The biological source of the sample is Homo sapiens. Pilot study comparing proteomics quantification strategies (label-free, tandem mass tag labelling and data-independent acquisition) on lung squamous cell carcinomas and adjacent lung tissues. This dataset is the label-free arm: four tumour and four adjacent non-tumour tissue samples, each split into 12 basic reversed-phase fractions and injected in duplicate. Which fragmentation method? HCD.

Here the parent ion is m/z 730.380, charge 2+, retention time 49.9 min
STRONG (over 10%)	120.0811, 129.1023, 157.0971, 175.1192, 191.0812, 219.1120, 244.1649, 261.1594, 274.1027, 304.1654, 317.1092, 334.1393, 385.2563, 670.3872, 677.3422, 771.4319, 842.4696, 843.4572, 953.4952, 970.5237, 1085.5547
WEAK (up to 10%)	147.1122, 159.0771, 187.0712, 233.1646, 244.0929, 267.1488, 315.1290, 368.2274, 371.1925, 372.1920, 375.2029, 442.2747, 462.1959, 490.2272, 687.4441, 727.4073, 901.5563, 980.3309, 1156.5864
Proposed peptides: {"(carb)-LFADQATPTSPIR": "99%"}
Modified residues: carbamylation on the N-terminus
Formula: C64H102N18O21
Monoisotopic mass: 1458.7467 Da
Explained intensity: 78%
Backbone bonds with an ion: 9 of 12
Organism: Homo sapiens
Identified fragments: 120.08 -> F immonium, 670.39 -> y6, 304.17 -> b2, 157.10 -> b1, 129.10 -> a1, 771.43 -> y7, 842.47 -> y8, 1085.55 -> y10, 334.14 -> internal FAD, 175.12 -> y1, 385.26 -> y3, 219.11 -> internal FA, 970.52 -> y9, 953.50 -> y9-NH3, 375.20 -> b3, 1156.59 -> y11, 315.13 -> internal ADQ, 244.09 -> internal DQ, 490.23 -> b4, 371.19 -> internal ATPT, 159.08 -> internal AD-CO, 368.23 -> y3-NH3, 187.07 -> internal AD, 462.20 -> internal FADQ